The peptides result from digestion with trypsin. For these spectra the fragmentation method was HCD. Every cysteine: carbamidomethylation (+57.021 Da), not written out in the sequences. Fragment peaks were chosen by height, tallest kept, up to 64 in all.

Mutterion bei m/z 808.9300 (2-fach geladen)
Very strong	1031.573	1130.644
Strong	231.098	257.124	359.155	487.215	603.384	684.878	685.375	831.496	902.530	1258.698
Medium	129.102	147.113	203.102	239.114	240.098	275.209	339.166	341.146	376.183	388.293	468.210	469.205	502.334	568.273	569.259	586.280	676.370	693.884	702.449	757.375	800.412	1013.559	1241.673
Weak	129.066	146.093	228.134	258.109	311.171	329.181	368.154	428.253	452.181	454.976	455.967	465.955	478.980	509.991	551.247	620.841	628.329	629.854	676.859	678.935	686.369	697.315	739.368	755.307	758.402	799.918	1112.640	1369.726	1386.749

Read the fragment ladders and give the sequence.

The precursor is at m/z 808.9300, its charge is 2+, and its neutral mass is 1615.845 Da.

From the C-terminus, the y series, with water plus one proton (19.018) as its origin:
y1 147.113: +128.095 = K
y2 275.209: +128.096 = K
y3 388.293: +113.084 = L/I
y4 502.334: +114.041 = N
y5 603.384: +101.050 = T
y6 702.449: +99.065 = V
y7 831.496: +129.047 = E
y8 902.530: +71.034 = A
y9 1031.573: +129.043 = E
y10 1130.644: +99.071 = V
y11 1258.698: +128.054 = Q
y12 1386.749: +128.051 = Q
The gap from the last y ion to the whole peptide (MH+) is 230.10, which corresponds to perhaps E + T, or M + V (order unknown)

b series, reading in from the N-terminus, initial value a proton (1.007):
b2 231.098: +230.091 = perhaps E + T, or M + V (order unknown)
b3 359.155: +128.057 = Q
b4 487.215: +128.060 = Q
b5 586.280: +99.065 = V

Result: <gap 230.091>QQVEAEVTNLKK, incomplete where a mass is shown. Each L may be isoleucine.

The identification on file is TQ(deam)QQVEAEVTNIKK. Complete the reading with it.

230.091: TQ(deam), 230.090 by calculation
The whole peptide comes to 1615.842 Da, against 1615.845 measured.

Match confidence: 99%
Identified fragments: y1-H2O = 129.10, y1 = 147.11, a2 = 203.10, internal QV = 228.13, b2 = 231.10, internal QQ = 257.12, internal Q(deam)Q = 258.11, y2 = 275.21, internal TNI-H2O = 311.17, internal TNI = 329.18, b3-H2O = 341.15, b3 = 359.16, y3 = 388.29, internal VTNI = 428.25, b4-H2O = 469.21, b4 = 487.22, y4 = 502.33, b5-H2O = 568.27, b5-NH3 = 569.26, b5 = 586.28, y5 = 603.38, y11-H2O^2+ = 620.84, y11^2+ = 629.85, y12-H2O^2+ = 684.88, y12-NH3^2+ = 685.38, y12^2+ = 693.88, b6-H2O = 697.32, y6 = 702.45, y13^2+ = 758.40, precursor-H2O^2+ = 799.92, precursor-NH3^2+ = 800.41, y7 = 831.50, y8 = 902.53, y9-H2O = 1013.56, y9 = 1031.57, y10-H2O = 1112.64, y10 = 1130.64, y11-NH3 = 1241.67, y11 = 1258.70, y12-NH3 = 1369.73, y12 = 1386.75